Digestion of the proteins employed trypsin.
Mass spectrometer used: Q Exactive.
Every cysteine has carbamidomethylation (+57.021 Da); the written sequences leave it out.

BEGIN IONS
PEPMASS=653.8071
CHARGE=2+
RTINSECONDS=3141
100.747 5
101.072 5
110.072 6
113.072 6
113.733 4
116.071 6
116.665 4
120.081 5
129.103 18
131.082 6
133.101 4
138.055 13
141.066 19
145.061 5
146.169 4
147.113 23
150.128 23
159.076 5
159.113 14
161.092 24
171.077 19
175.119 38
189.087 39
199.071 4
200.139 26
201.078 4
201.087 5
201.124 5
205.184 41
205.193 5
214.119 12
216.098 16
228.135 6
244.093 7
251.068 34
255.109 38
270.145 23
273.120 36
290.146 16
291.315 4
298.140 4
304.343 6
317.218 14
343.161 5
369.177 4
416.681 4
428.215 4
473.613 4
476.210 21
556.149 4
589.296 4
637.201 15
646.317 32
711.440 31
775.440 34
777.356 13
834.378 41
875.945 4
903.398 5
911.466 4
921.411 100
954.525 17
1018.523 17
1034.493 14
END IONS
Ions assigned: 921.41: y_9, 834.38: y_8, 175.12: y_1, 255.11: b_3-H2O, 273.12: b_3, 646.32: y_6, 200.14: int(NL-CO), 476.21: y_4, 141.07: b_2-H2O, 216.10: int(TN), 290.15: y_2, 1034.49: y_10, 777.36: y_7, 228.14: int(NL), 131.08: a_2, 159.08: b_2, 201.12: int(LS), 903.40: y_9-H2O, 145.06: int(SG), 589.30: y_5, 369.18: b_4-NH3
Rank 1: GTNLSGMGLGEDR, 99%
Theoretical neutral mass: 1305.5983 Da
Precursor mass error: +1.0 ppm
Matched intensity: 46%
Bonds covered: 10 of 12
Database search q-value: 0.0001
Precursor neutral mass: 1305.600 Da